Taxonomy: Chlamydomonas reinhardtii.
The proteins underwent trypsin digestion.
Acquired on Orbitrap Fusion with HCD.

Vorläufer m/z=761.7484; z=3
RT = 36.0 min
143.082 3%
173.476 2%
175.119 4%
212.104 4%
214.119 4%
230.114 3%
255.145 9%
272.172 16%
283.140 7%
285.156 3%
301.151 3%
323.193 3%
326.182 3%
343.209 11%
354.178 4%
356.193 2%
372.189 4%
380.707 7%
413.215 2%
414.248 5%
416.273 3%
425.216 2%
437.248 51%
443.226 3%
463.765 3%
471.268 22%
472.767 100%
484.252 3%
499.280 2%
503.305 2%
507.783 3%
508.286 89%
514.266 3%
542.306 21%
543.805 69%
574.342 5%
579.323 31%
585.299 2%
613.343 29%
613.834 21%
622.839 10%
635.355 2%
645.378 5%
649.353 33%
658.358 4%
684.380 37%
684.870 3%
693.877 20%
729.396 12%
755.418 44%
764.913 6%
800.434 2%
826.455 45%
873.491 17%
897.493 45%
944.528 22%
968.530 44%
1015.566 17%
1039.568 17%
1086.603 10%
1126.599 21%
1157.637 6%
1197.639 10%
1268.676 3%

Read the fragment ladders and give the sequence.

Precursor: m/z 761.7484; charge: 3+; neutral mass: 2282.223 Da.

For the y series, read from the C-terminus and start from water plus a proton (19.018):
y1 175.119: +156.101 = R
y2 272.172: +97.053 = P
y3 343.209: +71.037 = A
y4 414.248: +71.039 = A
y5 471.268: +57.020 = G
y6 542.306: +71.038 = A
y7 613.343: +71.037 = A
y8 684.380: +71.037 = A
y9 755.418: +71.038 = A
y10 826.455: +71.037 = A
y11 897.493: +71.038 = A
y12 968.530: +71.037 = A
y13 1039.568: +71.038 = A
y14 1126.599: +87.031 = S
y15 1197.639: +71.040 = A
y16 1268.676: +71.037 = A
From the last y ion to the intact peptide (MH+): 1014.55 = unidentified residues

b series, N-terminal end first, starting from the mass of a proton (1.007):
b2 416.273: +415.266 = perhaps S + V, after taking off the terminal +229.16 (order unknown)
b3 503.305: +87.032 = S
b4 574.342: +71.037 = A
b5 645.378: +71.036 = A
b7 873.491: +228.113 = perhaps D + L/I, or E + V, or M + P (order unknown)
b8 944.528: +71.037 = A
b9 1015.566: +71.038 = A
b10 1086.603: +71.037 = A
b11 1157.637: +71.034 = A

The steps fix [gap 415.266]SAA[gap 228.113]AAAASAAAAAAAAGAAPR, where a mass stands for residues that they leave open.

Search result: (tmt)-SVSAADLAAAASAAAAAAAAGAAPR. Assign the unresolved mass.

- (tmt)-SV: calculated 415.263, observed 415.266
- DL: calculated 228.111, observed 228.113
Total: 2282.218 Da calculated, 2282.223 Da from the precursor.

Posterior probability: 0.99
Ion assignments: 826.455 y10; 897.493 y11; 968.530 y12; 755.418 y9; 684.380 y8; 613.343 y7; 471.268 y5; 944.528 b8; 1126.599 y14; 542.306 y6; 1015.566 b9; 873.491 b7; 1039.568 y13; 272.172 y2; 343.209 y3; 1086.603 b10; 1197.639 y15; 255.145 y2-NH3; 1157.637 b11; 414.248 y4; 645.378 b5; 574.342 b4; 214.119 internal-AAA; 212.104 internal-SAA-H2O; 175.119 y1; 301.151 internal-AAAS; 143.082 internal-AA; 1268.676 y16; 230.114 internal-SAA; 285.156 internal-AAAA; 326.182 y3-NH3; 416.273 b2; 503.305 b3